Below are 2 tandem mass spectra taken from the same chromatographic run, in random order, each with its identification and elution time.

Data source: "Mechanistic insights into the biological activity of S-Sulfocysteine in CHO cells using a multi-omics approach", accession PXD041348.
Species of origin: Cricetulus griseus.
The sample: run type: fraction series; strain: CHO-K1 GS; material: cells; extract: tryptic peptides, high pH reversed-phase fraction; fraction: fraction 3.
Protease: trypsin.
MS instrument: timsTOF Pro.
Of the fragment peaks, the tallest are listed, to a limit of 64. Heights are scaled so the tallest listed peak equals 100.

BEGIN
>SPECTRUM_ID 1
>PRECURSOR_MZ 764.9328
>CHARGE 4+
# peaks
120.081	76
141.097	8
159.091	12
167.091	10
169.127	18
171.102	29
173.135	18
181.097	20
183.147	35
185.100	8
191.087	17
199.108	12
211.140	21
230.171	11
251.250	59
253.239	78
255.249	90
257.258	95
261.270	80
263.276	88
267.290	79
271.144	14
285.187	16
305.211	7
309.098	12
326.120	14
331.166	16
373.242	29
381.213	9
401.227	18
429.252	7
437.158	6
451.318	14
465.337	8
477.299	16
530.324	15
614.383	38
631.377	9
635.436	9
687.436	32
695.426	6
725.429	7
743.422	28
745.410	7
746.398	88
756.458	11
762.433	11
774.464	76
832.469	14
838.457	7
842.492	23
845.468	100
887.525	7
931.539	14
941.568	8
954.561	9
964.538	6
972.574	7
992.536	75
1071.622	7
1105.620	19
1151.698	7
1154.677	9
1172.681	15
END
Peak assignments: 305.211 (whole tag); 451.318 (y(1)+); 477.299 (b(2)+); 614.383 (y(2)+); 687.436 (b(4)+); 743.422 (y(3)+); 756.458 (b(5)-H2O+); 774.464 (b(5)+); 842.492 (y(4)+); 941.568 (y(5)+); 954.561 (b(7)-H2O+); 972.574 (b(7)+); 1071.622 (b(8)+); 1151.698 (y(7)+); 1154.677 (b(9)-H2O+); 1172.681 (b(9)+)
Rank 1: (+304.21)-ATPLSPTVTLSMSTDVPLVVEYK(+304.21) (confidence 99%)
Retention time: 167.8 min

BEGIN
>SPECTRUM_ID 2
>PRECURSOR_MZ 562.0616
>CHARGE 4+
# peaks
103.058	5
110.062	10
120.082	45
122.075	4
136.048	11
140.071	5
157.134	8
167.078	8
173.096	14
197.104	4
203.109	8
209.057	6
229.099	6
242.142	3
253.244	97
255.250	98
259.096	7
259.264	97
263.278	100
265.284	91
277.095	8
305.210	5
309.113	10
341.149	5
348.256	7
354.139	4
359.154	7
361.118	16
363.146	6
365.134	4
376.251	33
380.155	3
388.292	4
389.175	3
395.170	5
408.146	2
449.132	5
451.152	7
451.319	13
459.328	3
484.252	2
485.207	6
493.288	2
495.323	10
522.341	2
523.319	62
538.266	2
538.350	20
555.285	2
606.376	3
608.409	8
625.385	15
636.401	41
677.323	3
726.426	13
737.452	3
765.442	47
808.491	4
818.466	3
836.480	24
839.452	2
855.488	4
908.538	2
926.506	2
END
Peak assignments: 120.082 (imm(F)); 348.256 (a(1)+); 376.251 (b(1)+); 451.319 (y(1)+); 484.252 (int(LQNQ)); 495.323 (a(2)+); 523.319 (b(2)+); 538.350 (y(2)+); 608.409 (a(3)+); 625.385 (y(3)+); 636.401 (b(3)+); 726.426 (y(4)+); 737.452 (a(4)+); 765.442 (b(4)+); 808.491 (a(5)+); 818.466 (b(5)-H2O+); 836.480 (b(5)+); 926.506 (y(6)+)
Rank 1: (+304.21)-AFLEALQNQAETSSK(+304.21) (confidence 99%)
Retention time: 130.5 min